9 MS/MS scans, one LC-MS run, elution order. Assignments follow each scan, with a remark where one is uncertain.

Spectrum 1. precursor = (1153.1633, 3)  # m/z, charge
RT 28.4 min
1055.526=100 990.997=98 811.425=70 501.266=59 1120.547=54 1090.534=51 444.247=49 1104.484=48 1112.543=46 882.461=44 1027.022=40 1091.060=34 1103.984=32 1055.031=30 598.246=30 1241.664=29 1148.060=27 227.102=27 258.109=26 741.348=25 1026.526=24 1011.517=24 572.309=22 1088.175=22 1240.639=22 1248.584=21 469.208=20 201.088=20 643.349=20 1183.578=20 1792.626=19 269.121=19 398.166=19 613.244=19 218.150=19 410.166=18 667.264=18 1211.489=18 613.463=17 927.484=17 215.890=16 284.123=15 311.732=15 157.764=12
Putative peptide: AGEAS[Phospho]AES[Phospho]TGAADGAAPEEGEAKKTEAPAAAGPEAK (55%) / AGEAS[Phospho]AEST[Phospho]GAADGAAPEEGEAKKTEAPAAAGPEAK (35%) / AGEASAES[Phospho]T[Phospho]GAADGAAPEEGEAKKTEAPAAAGPEAK (5%)
Protein match: Brain acid soluble protein 1 (Basp1, Q91XV3)
Peak identities (top candidate):
- y20++, 990.997
- y9, 811.425
- y5, 501.266
- y23++, 1090.534
- y4, 444.247
- y12, 1112.543
- y10, 882.461
- y21++ isotope, 1027.022
- b7-H3PO4, 598.246
- y24++, 1148.060
- int PE, 227.102
- b3, 258.109
- y21++, 1026.526
- y11, 1011.517
- y6, 572.309
- y13, 1240.639
- b6-H3PO4, 469.208
- int EA, 201.088
- y7, 643.349
- y25++, 1183.578
- b5-H3PO4, 398.166
- int PEEGEA, 613.244
- y2, 218.150
- int GPE, 284.123

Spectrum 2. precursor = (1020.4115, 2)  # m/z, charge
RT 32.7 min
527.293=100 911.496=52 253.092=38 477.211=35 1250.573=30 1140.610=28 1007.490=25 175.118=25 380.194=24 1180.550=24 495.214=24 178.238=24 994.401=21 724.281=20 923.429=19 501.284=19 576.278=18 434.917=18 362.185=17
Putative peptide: EIHDVAGDGDS[Phospho]LGS[Phospho]PGPTR (60%)
Peak identities:
- y5, 527.293
- int HD, 253.092
- b4-H2O, 477.211
- y1, 175.118
- b3, 380.194
- b4, 495.214
- b5-H2O, 576.278
- b3-H2O, 362.185

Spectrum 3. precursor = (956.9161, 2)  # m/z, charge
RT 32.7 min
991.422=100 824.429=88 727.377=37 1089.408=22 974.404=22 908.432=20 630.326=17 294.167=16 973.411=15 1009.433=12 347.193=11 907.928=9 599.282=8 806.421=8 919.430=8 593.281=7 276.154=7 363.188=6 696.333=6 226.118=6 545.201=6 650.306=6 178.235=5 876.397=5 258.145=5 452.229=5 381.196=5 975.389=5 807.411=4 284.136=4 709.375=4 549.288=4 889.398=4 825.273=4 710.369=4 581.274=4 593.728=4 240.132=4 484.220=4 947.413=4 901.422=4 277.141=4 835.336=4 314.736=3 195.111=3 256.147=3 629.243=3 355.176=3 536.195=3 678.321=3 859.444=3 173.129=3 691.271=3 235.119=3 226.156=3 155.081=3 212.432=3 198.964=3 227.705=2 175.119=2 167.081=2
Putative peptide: RHST[Phospho]EGPEDPPPWAEK (60%) / RHS[Phospho]TEGPEDPPPWAEK (40%)
Protein match: Ankyrin repeat domain 34A (Ankrd34a, B2RW11)
Peak identities (top candidate):
- b9-H3PO4, 991.422
- y7, 824.429
- y6, 727.377
- b9, 1089.408
- y5, 630.326
- b2, 294.167
- y3, 347.193
- prec-H3PO4++, 907.928
- y7-H2O, 806.421
- b5-H3PO4, 593.281
- y2, 276.154
- b3-H2O, 363.188
- b9++, 545.201
- b6-H3PO4, 650.306
- b8-H3PO4, 876.397
- y2-H2O, 258.145
- int PPWA, 452.229
- b3, 381.196
- y7-NH3, 807.411
- int PW, 284.136
- y6-H2O, 709.375
- int PPWAE, 581.274
- b10++, 593.728
- int PWAE, 484.220
- b2-NH3, 277.141
- int PP, 195.111
- int PWA, 355.176
- b9-H2O++, 536.195
- int PPPWAE, 678.321
- int GP, 155.081

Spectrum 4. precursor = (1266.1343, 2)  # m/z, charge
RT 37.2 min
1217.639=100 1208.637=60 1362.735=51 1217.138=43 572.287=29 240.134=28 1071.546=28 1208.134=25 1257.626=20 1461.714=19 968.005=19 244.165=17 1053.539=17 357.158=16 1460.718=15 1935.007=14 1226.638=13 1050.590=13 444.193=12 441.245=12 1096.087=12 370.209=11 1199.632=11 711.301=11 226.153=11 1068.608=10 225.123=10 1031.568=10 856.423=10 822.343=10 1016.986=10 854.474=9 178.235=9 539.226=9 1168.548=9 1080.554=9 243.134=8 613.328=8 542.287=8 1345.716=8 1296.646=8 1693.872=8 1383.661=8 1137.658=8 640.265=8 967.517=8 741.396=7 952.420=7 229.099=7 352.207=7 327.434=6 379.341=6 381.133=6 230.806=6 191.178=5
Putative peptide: ELEKPMQSKPQSPVIQATAGS[Phospho]PK (99%)
Modifications: phosphorylation on S21
Elemental formula: C106H180N29O38PS
Mass error: +1.5 ppm
Protein match: Brefeldin A-inhibited guanine nucleotide-exchange protein 2 (Arfgef2, A2A5R2)
Peak identities:
- prec-H3PO4++ isotope, 1217.639
- y14-H3PO4, 1362.735
- prec-H3PO4++, 1217.138
- int PMQSK, 572.287
- b9, 1071.546
- prec-NH3++, 1257.626
- y14 isotope, 1461.714
- y2, 244.165
- b9-H2O, 1053.539
- int PMQ, 357.158
- y14, 1460.718
- y11-H3PO4, 1050.590
- int PMQS, 444.193
- y5-H3PO4, 441.245
- y21-H3PO4++, 1096.087
- y4-H3PO4, 370.209
- y7, 711.301
- y2-H2O, 226.153
- b2-H2O, 225.123
- y20-H3PO4++, 1031.568
- b7, 856.423
- y8-NH3, 822.343
- y9-H3PO4, 854.474
- y5, 539.226
- y20++, 1080.554
- b2, 243.134
- y7-H3PO4, 613.328
- y6-H3PO4, 542.287
- b11, 1296.646
- y6, 640.265
- y19-H3PO4++, 967.517
- y8-H3PO4, 741.396
- int PM, 229.099

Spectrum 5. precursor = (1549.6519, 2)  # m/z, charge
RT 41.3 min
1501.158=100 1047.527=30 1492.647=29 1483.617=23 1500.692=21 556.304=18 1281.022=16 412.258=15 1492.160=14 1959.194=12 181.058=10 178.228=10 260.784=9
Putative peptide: KVVDYSQFQES[Phospho]DDADEDYGRDSGPPAK (25%) / KVVDYS[Phospho]QFQESDDADEDYGRDSGPPAK (25%) / KVVDY[Phospho]SQFQESDDADEDYGRDSGPPAK (10%)
Peak identities (top candidate):
- y10, 1047.527
- y6, 556.304
- y4, 412.258

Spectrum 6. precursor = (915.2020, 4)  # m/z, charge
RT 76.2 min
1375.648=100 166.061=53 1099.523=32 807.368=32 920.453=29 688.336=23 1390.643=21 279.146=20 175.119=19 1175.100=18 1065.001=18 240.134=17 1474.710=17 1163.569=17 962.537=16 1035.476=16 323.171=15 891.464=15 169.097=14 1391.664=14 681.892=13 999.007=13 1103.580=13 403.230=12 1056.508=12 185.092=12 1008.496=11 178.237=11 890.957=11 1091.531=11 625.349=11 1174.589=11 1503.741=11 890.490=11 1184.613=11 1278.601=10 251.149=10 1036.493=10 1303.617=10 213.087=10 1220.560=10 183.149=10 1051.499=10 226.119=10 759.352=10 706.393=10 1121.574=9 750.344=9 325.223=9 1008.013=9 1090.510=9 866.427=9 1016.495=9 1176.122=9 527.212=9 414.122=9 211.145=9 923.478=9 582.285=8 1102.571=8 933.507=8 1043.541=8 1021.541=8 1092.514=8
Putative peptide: LPGHSTILNSTKLPS[Phospho]SDNLQVPDKDLGTMDVER (65%) / LPGHSTILNSTKLPSS[Phospho]DNLQVPDKDLGTMDVER (30%)
Protein match: Muscarinic acetylcholine receptor M3 (Chrm3, Q9ERZ3)
Peak identities (top candidate):
- y12, 1375.648
- y20-H3PO4++, 1099.523
- y7, 807.368
- y8, 920.453
- y12++, 688.336
- y1, 175.119
- y13, 1474.710
- y10, 1163.569
- y9, 1035.476
- b13++, 681.892
- b11-H2O, 1103.580
- y3, 403.230
- int PD-CO, 185.092
- b12++, 625.349
- y11, 1278.601
- int PD, 213.087
- a2, 183.149
- b7, 706.393
- b11, 1121.574
- y6, 750.344
- y18++, 1016.495
- b2, 211.145
- y10++, 582.285
- b9, 933.507
- b20-H3PO4++, 1043.541

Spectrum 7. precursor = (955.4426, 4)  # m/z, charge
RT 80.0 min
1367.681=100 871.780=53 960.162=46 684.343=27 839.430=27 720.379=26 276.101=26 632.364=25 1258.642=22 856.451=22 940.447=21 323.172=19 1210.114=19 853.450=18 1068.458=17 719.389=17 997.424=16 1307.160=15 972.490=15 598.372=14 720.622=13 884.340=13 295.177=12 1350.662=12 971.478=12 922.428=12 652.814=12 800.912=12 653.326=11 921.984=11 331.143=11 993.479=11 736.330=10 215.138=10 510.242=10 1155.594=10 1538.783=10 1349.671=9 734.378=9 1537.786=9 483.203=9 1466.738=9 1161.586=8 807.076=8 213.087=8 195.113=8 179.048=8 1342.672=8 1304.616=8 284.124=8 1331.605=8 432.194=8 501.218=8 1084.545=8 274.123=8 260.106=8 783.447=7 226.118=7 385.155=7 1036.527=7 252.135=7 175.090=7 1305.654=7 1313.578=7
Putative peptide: ELC[Carbamidomethyl]SGPARS[Phospho]PPVAMETASTGMAAVPDALDHSPSSTLK (70%) / ELC[Carbamidomethyl]S[Phospho]GPARSPPVAMETASTGMAAVPDALDHSPSSTLK (15%)
Protein match: Reticulon-1 (Rtn1, Q8K0T0)
Peak identities (top candidate):
- y13, 1367.681
- y13++, 684.343
- y8-NH3, 839.430
- y6, 632.364
- y8, 856.451
- b9-H3PO4, 940.447
- y7, 719.389
- y13-NH3, 1350.662
- y9, 971.478
- b13-H3PO4++, 652.814
- int GMAA, 331.143
- a2, 215.138
- y11, 1155.594
- y15 isotope, 1538.783
- y13-H2O, 1349.671
- y15, 1537.786
- y14, 1466.738
- y27++, 1342.672
- b13-H3PO4, 1304.616
- int PDA, 284.124
- b12, 1331.605
- y10, 1084.545
- int MAA, 274.123
- int GMA, 260.106
- int GPA, 226.118
- b3-H2O, 385.155
- b12-H2O, 1313.578

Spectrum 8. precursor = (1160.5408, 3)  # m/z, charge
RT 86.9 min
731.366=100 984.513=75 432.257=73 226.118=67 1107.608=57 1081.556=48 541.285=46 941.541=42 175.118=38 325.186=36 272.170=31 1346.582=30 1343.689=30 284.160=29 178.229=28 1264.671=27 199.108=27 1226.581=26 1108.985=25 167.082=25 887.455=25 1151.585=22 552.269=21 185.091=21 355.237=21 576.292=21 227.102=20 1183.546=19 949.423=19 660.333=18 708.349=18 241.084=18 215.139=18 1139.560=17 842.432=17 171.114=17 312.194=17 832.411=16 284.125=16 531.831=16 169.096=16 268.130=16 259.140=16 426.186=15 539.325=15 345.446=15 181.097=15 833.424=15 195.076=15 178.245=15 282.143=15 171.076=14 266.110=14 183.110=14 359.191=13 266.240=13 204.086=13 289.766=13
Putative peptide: YSDGGTDPALTRPEMPTLESLS[Phospho]PPGVPSDGISR (40%) / YSDGGTDPALTRPEMPTLES[Phospho]LSPPGVPSDGISR (15%)
Peak identities (top candidate):
- y7, 731.366
- y10, 984.513
- y4, 432.257
- y11, 1081.556
- y11++, 541.285
- y1, 175.118
- y26-H3PO4++, 1343.689
- int VPS, 284.160
- y9, 887.455
- int PTL, 312.194
- int DPA, 284.125
- int PALTR, 539.325

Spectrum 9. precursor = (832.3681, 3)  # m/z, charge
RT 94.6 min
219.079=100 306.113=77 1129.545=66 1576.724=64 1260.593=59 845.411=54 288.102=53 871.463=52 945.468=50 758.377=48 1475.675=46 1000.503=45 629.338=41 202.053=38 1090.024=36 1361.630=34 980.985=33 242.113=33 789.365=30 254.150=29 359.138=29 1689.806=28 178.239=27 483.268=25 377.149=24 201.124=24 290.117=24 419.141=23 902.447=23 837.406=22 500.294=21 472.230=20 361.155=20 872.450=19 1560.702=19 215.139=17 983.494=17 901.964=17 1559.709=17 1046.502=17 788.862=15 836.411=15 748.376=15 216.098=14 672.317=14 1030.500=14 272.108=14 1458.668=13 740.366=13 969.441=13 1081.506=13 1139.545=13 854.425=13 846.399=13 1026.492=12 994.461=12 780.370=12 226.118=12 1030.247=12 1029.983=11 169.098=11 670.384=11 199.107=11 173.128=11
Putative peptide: AM[Oxidation]SMASILTNTMEELEES[Phospho]RQK (99%)
Modifications: oxidation on M2 and phosphorylation on S18
Elemental formula: C97H168N27O41PS3
Mass error: +1.4 ppm
Protein match: Sodium channel protein type 2 subunit alpha (Scn2a, B1AWN6)
Peak identities:
- b2, 219.079
- b3, 306.113
- y9-H3PO4, 1129.545
- y13-H3PO4, 1576.724
- y10-H3PO4, 1260.593
- y14-H3PO4++, 845.411
- b3-H2O, 288.102
- y7-H3PO4, 871.463
- y16-H3PO4++, 945.468
- y6-H3PO4, 758.377
- y12-H3PO4, 1475.675
- y8-H3PO4, 1000.503
- y5-H3PO4, 629.338
- y19-H3PO4++, 1090.024
- y11-H3PO4, 1361.630
- y17-H3PO4++, 980.985
- b3-CH4SO, 242.113
- y14-H3PO4, 1689.806
- int SMAS, 377.149
- int SI, 201.124
- int SMA, 290.117
- b4-H2O, 419.141
- y4-H3PO4, 500.294
- int LT, 215.139
- y15-H3PO4++, 901.964
- y18-H3PO4++, 1046.502
- y13-H3PO4++, 788.862
- int TN, 216.098
- int SMA-H2O, 272.108
- y7, 969.441
- y16++, 994.461
- y17++, 1029.983
- int SI-CO, 173.128

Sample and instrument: The sample was sourced from Mus musculus. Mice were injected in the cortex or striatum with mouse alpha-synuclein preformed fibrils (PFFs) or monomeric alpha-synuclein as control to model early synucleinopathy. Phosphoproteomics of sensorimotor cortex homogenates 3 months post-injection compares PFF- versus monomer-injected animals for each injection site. Recorded for this sample: strain: C57; material: sensorimotor cortex homogenate; treatment: alpha-synuclein preformed fibrils; time: 3 months post-injection; extract: phosphopeptide enrichment (PolyMAC). Peptides were produced with trypsin as the protease. The measurements used Orbitrap Fusion Lumos as the mass spectrometer and HCD for fragmentation.